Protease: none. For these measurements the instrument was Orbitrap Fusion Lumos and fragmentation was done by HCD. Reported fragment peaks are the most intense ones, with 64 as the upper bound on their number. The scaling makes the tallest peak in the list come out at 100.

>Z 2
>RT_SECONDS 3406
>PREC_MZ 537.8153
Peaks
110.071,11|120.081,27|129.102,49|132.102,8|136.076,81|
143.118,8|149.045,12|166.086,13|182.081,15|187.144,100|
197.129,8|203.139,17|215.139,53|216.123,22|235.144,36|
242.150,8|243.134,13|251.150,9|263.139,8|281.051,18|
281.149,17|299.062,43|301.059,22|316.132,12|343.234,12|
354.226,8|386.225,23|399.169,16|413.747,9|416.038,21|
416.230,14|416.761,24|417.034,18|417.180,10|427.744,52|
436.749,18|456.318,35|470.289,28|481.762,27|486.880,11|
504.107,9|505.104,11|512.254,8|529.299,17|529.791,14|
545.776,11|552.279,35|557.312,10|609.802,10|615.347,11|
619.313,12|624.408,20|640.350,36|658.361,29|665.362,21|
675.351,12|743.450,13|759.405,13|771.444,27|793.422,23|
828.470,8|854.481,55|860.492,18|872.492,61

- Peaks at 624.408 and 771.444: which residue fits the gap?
  Peak-to-peak difference 147.036; matches methionine (M) with oxidation, residue mass 147.035.

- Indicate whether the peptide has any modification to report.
  Yes. To report: oxidation on M7.

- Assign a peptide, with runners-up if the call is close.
  TLKIPAM(+15.99)TIA (prob. 99%)

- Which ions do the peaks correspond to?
  187.144 a2, 197.129 b2-H2O, 203.139 y2, 215.139 b2, 316.132 int(PAM(+15.99)), 343.234 b3, 386.225 b7++, 417.180 int(PAM(+15.99)T), 427.744 b8-H2O++, 436.749 b8++, 456.318 b4, 529.299 prec-NH3++, 619.313 y6, 624.408 b6, 743.450 a7, 771.444 b7, 854.481 b8-H2O, 860.492 y8, 872.492 b8

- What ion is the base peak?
  Ion a2 is the peak at m/z 187.144: the first 2 residues (TL), charge 1+, minus CO.